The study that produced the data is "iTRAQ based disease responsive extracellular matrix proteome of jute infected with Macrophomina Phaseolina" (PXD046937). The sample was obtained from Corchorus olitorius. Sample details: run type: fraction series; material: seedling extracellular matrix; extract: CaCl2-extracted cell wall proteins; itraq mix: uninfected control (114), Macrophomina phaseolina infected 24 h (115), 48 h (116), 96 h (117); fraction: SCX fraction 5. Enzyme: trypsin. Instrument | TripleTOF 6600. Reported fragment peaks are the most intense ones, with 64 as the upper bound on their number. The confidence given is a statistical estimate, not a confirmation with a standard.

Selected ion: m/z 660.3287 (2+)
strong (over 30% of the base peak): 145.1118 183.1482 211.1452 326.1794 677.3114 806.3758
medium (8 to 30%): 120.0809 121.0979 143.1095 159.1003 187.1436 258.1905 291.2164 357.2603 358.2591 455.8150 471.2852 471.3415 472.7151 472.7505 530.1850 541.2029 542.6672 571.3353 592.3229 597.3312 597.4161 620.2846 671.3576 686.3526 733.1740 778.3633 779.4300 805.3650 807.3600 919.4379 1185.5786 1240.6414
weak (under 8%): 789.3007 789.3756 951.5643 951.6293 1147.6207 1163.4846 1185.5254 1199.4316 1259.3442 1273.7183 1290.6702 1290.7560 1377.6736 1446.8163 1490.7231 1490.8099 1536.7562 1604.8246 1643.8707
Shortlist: {"[+144.1021]-IVNC[+45.9877]GELPLDG": "99%"}
Modified residues: an iTRAQ 4-plex tag on the N-terminus and methylthio (MMTS) blocking on C4; Formula: C53[13C]3H94N13[15N]O18S2; Species: Corchorus olitorius; Precursor neutral mass: 1318.643 Da; Order taken from the database: P8-G11
Fragment matches: 258.1905 is b1; 357.2603 is b2; 471.2852 is b3; 620.2846 is b4; 677.3114 is b5; 806.3758 is b6; 919.4379 is b7; 789.3007 is b6-NH3; 778.3633 is a6; 358.2591 is b2 iso1